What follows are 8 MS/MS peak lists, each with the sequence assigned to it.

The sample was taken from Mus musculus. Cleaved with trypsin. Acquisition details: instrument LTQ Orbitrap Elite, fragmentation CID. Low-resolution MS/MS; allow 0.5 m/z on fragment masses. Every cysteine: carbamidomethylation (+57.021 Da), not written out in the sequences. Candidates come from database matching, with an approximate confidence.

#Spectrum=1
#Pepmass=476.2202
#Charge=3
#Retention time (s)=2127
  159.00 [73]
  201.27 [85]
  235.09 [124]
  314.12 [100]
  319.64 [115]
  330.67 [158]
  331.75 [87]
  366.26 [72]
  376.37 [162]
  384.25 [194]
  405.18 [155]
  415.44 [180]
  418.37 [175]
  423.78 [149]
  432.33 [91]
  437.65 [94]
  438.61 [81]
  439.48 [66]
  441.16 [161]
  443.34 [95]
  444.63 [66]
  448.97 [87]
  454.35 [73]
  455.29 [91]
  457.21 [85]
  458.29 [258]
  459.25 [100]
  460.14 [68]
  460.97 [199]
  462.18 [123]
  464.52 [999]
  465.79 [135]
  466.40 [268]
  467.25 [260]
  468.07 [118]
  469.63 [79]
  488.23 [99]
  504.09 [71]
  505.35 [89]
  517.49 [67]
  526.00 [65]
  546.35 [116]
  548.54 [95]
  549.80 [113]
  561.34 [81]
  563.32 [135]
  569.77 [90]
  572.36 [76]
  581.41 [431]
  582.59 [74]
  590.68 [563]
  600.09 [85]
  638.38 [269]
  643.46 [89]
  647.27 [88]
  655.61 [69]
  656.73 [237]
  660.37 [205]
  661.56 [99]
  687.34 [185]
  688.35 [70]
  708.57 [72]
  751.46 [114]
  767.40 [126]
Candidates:
- TGFQM[+15.9949]WLEENR (95%)
From protein: WD repeat and HMG-box DNA-binding protein 1 (Wdhd1, P59328) | Position in protein: 1009-1019 | Precursor neutral mass: 1425.639 Da
Peak assignments:
ion	m/z
y5 2+	330.67
b6 2+	384.25
y3	418.37
y6 2+	423.78
b8 2+	505.35
b9 2+	569.77
b5	581.41
b5 isotope	582.59
y5	660.37
y5 isotope	661.56
b6	767.40

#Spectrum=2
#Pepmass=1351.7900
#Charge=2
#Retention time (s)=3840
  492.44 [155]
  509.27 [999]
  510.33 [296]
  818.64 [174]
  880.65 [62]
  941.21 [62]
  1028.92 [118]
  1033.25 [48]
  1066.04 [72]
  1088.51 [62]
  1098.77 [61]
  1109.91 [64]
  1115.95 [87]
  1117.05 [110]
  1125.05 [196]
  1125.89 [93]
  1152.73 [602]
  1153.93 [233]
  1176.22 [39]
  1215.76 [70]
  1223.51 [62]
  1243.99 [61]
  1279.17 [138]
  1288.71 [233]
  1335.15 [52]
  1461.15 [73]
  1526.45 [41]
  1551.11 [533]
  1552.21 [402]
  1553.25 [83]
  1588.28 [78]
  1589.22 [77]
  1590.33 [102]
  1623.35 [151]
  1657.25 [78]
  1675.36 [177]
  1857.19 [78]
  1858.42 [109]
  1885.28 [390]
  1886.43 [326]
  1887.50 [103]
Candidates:
- SKRPIPISTTAPPIQSPLPVIPHQK (90%)
From protein: LIM domain-binding protein 3 (Ldb3, Q9JKS4) | Position in protein: 83-107 | Precursor neutral mass: 2701.565 Da
Peak assignments:
ion	m/z
y4-NH3	492.44
y4	509.27
y4 isotope	510.33
y7	818.64
y9	1028.92
y10-NH3	1098.77
y10	1115.95
a11	1125.05
b11	1152.73
y11	1243.99
b24 2+	1279.17
y14	1551.11
y14 isotope	1552.21
b15	1588.28
b15 isotope	1589.22
b16-H2O	1657.25
b16	1675.36
a18	1857.19
b18	1885.28
b18 isotope	1886.43

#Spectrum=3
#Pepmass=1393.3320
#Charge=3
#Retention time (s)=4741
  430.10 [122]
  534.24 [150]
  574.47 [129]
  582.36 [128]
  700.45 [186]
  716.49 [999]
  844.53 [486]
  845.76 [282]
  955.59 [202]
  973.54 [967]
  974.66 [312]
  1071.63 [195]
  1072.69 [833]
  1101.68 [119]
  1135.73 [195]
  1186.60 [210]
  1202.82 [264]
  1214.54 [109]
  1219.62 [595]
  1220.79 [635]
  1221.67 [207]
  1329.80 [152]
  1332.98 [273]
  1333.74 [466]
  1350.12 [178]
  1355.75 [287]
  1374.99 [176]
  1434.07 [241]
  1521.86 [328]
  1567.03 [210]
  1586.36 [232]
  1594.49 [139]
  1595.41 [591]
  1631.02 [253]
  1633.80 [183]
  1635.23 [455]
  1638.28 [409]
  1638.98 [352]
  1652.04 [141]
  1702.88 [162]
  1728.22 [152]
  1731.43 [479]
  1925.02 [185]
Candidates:
- DSEWSLGESPAGGEEQDKQNANSQLSTLFVEKPQTGSVK (90%)
From protein: MyBP-C slow (Mybpc1, G0YZM8) | Position in protein: 58-96 | Precursor neutral mass: 4176.974 Da
Peak assignments:
ion	m/z
b6-H2O	700.45
y7	716.49
y8	844.53
y9-H2O	955.59
y9	973.54
y9 isotope	974.66
y10	1072.69
y22 2+ or y11-NH3	1202.82
y11	1219.62
b25 2+	1329.80
y12	1332.98
y13	1434.07
y30 2+ or b30-H2O 2+	1594.49
y15	1633.80
y31 2+	1638.28

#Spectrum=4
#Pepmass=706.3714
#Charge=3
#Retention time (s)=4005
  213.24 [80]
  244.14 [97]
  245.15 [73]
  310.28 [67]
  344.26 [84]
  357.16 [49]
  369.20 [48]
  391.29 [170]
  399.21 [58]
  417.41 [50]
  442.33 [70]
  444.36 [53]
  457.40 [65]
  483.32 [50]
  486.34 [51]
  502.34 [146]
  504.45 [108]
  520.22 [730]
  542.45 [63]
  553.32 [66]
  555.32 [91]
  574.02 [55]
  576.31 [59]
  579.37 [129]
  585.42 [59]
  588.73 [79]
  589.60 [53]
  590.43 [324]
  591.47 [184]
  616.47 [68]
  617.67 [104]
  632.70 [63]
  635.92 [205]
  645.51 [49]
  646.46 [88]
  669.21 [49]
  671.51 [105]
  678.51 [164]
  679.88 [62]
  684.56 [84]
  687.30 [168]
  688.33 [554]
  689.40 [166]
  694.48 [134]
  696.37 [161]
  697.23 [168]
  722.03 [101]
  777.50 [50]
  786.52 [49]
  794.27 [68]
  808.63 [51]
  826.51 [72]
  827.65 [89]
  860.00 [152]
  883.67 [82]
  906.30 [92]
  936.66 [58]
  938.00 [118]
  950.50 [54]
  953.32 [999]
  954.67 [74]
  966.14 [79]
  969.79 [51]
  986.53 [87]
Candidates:
- LVWFEHAGQIQNDRLYK (99%)
From protein: Nebulin (Neb, A0A571BF58) | Position in protein: 4997-5013 | Precursor neutral mass: 2116.092 Da
Peak assignments:
ion	m/z
b2	213.24
y2	310.28
b3	399.21
b7 2+	442.33
y4	579.37
y10 2+	617.67
y15 3+	635.92
b11-H2O 2+	646.46
y5	694.48
y12 2+	722.03
y13 2+	786.52
y6	808.63
y14 2+	860.00
y7	936.66
y15 2+	953.32

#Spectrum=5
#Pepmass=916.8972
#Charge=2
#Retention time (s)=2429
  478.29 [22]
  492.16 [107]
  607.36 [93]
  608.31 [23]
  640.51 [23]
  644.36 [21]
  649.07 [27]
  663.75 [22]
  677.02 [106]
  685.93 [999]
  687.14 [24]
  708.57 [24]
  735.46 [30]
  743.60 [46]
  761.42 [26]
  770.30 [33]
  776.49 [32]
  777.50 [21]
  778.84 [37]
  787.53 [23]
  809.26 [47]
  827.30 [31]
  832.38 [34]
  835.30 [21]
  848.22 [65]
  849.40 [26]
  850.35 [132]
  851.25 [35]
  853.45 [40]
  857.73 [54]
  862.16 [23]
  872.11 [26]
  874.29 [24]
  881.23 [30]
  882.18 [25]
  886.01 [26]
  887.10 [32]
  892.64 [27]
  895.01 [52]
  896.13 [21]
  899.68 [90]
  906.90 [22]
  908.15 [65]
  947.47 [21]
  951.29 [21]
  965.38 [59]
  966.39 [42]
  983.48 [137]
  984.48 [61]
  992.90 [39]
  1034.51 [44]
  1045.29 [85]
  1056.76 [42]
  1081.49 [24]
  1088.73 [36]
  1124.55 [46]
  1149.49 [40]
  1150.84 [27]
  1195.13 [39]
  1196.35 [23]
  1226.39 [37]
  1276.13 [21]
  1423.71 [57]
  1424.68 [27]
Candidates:
- YLADGGSADTCDEFRR (99%)
From protein: Ankyrin repeat domain-containing protein 2 (Ankrd2, Q9WV06) | Position in protein: 136-151 | Precursor neutral mass: 1831.780 Da
Peak assignments:
ion	m/z
y3	478.29
a5	492.16
y4	607.36
y4 isotope	608.31
y12-H2O 2+	677.02
y12 2+	685.93
b8	735.46
b9-H2O	832.38
b9	850.35
b9 isotope	851.25
b10	951.29
y7-H2O	965.38
y7	983.48
y7 isotope	984.48
y8-NH3	1081.49
b12	1226.39

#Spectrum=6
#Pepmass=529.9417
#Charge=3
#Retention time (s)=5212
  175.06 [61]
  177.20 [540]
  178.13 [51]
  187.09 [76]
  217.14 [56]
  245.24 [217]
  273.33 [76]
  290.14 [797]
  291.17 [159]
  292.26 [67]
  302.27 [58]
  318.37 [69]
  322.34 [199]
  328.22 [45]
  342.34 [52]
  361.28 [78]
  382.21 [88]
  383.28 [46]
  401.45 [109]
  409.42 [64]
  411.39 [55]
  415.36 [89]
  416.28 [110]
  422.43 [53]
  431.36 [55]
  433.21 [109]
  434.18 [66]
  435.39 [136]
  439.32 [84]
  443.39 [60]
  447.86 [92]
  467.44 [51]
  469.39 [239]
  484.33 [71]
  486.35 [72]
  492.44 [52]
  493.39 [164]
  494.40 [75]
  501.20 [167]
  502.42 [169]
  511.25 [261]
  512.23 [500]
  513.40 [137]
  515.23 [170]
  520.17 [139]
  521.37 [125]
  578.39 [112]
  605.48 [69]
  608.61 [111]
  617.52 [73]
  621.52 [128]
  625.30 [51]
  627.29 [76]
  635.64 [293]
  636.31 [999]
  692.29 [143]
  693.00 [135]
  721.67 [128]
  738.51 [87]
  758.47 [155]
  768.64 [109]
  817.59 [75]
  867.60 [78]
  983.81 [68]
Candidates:
- VFADGLALSPAGGAADR (99%)
From protein: Tesmin (Tesmin, Q9WTJ6) | Position in protein: 26-42 | Precursor neutral mass: 1586.803 Da
Peak assignments:
ion	m/z
y1	175.06
y5 2+	245.24
y2	290.14
b3	318.37
y3	361.28
y9 2+	401.45
b4	433.21
b10 2+	486.35
y11 2+	493.39
y13 2+	578.39
b14-H2O 2+	605.48
y14 2+	636.31

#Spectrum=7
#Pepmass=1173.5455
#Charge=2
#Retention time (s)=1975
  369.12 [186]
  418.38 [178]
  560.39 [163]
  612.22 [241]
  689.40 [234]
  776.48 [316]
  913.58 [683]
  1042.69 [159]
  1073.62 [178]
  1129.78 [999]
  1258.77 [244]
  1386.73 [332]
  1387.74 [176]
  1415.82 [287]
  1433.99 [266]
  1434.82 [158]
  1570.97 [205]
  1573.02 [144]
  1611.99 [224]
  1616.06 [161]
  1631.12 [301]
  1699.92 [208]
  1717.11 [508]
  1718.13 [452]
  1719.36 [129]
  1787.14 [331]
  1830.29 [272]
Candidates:
- SASALSISGGEEKSEHSEAADQR (99%)
Precursor neutral mass: 2345.076 Da
Peak assignments:
ion	m/z
y3	418.38
y5	560.39
y6	689.40
y7	776.48
y8	913.58
y9	1042.69
y10	1129.78
y12	1386.73
y12 isotope	1387.74
b15-H2O	1415.82
b15	1433.99
b15 isotope	1434.82
b16	1570.97
y14	1573.02
y15-H2O	1611.99
y16-NH3	1699.92
y16	1717.11
y16 isotope	1718.13
b18	1787.14
y17	1830.29

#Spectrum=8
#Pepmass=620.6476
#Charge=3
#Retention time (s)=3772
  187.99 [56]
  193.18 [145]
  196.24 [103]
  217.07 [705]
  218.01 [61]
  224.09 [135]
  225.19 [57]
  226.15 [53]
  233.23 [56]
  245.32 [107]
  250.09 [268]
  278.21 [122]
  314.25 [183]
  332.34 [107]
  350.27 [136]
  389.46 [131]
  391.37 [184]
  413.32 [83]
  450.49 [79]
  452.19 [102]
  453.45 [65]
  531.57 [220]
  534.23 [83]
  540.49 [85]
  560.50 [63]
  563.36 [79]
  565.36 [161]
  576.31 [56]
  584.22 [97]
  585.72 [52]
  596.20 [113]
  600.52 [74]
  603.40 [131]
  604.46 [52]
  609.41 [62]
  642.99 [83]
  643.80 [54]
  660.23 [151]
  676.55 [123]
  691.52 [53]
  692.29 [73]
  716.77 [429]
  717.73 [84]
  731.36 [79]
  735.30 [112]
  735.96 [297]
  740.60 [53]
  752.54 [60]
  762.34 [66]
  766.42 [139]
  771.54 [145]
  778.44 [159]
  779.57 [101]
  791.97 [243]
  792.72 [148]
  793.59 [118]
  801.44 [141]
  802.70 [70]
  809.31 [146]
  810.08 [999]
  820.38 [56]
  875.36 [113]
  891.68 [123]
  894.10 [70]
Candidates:
- NYLGKDAGFDSEIFKR (99%)
From protein: Myomesin-3 (Myom3, A2ABU4) | Position in protein: 249-264 | Precursor neutral mass: 1858.921 Da
Peak assignments:
ion	m/z
a2	250.09
b2	278.21
b3	391.37
y4	563.36
y11 2+	642.99
b6	691.52
y5	692.29
y13 2+	735.30
b7	762.34
y14 2+	791.97
b8-H2O	801.44